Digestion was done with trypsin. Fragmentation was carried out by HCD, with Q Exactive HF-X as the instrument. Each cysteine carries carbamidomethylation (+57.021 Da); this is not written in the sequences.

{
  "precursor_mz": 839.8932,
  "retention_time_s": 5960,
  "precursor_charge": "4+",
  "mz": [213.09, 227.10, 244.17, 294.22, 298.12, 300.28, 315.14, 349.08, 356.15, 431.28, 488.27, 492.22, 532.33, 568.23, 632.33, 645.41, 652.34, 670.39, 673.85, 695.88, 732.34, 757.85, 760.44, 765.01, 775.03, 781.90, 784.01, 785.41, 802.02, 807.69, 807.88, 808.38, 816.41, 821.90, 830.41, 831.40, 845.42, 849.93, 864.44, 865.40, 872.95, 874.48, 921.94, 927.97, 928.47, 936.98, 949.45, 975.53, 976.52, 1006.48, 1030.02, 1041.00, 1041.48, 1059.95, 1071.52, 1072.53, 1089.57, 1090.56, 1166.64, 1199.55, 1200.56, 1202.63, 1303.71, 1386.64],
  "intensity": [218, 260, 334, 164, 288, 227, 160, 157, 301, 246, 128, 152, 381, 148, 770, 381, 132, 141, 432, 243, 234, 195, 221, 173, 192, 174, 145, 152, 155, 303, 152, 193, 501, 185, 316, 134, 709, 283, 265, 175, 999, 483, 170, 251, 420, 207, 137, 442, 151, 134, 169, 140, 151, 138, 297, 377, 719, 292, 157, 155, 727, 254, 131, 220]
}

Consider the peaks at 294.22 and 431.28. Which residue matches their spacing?
Gap: 137.06 | Match: histidine (H) | Residue mass: 137.06

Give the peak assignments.
213.09: internal PD, 227.10: internal EP, 294.22: y2, 315.14: internal WQ, 356.15: internal EEP, 431.28: y3, 488.27: y8^2, 532.33: y4, 568.23: internal PDPEE, 645.41: y5, 695.88: y12^2, 757.85: b12^2, 760.44: y6, 781.90: y14^2, 816.41: y15-98^2, 845.42: b7, 865.40: y15^2, 872.95: y16-98^2, 874.48: y7, 921.94: y16^2, 936.98: y17-98^2, 975.53: y8, 1030.02: y18-98^2, 1071.52: b9, 1072.53: b9 iso1, 1089.57: y9, 1199.55: y20-17^2, 1200.56: b10, 1303.71: y11, 1386.64: b11

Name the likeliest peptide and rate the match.
IK(+4.03)EEEPDPEEWQLS(+79.97)GDSTLNTNDLTHLR(+6.02)
Match probability: 95%

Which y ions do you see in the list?
y2, y3, y4, y5, y6, y7, y8, y9, y11, y12, y14, y15 and y16.